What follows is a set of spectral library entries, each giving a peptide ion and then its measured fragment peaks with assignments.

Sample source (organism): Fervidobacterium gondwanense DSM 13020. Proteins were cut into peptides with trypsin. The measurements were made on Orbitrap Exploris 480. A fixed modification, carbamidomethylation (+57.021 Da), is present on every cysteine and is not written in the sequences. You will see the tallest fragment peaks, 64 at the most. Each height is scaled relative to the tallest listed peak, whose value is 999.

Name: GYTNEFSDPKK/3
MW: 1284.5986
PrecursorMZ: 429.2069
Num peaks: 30
120.081 67 imm F
129.102 37 y1-H2O
136.076 163 imm Y
147.113 24 y1
149.045 147
167.055 144
186.634 46 y3++
193.097 164 a2
199.072 12
208.953 70
216.099 36
221.090 11 b2
225.043 44
226.155 53
226.553 77
275.207 11 y2
318.923 22
322.175 38
324.988 20
341.018 221
342.996 17
345.140 12 internal TNE
359.029 999
372.260 99 y3
417.246 12
546.295 13
574.319 22 y5
643.339 27
721.384 31 y6
850.431 13 y7
P(correct): 99%

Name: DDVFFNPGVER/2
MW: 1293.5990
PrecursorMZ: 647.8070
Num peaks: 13
120.081 246 imm F
175.118 241 y1
178.054 123
226.542 999
231.062 434 b2
295.146 134 internal FF
330.130 235 b3
476.584 114
557.302 453 y5
671.351 271 y6
818.412 554 y7
819.429 200
965.489 559 y8
P(correct): 99%

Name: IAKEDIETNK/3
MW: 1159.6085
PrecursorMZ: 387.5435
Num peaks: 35
129.102 999 y1-H2O
130.086 79 y1-NH3
147.113 130 y1
157.133 41 a2
160.298 31
175.119 34
200.140 138 internal AK
216.954 65
226.118 72
226.540 205
226.571 94
239.872 29
245.074 36
261.156 127 y2
292.929 166
293.928 40
319.309 30
321.695 41
362.203 147 y3
373.172 47 internal KED
444.213 90 internal AKED
473.234 89 y4-H2O
480.235 31 y8-NH3++
488.754 125 y8++
491.244 118 y4
515.272 35 y9-H2O++
524.265 92 y9++
529.303 65 a5
553.200 32
557.294 57 b5
604.336 72 y5
719.358 104 y6
830.392 35 y7-H2O
831.378 45 y7-NH3
848.400 311 y7
P(correct): 99%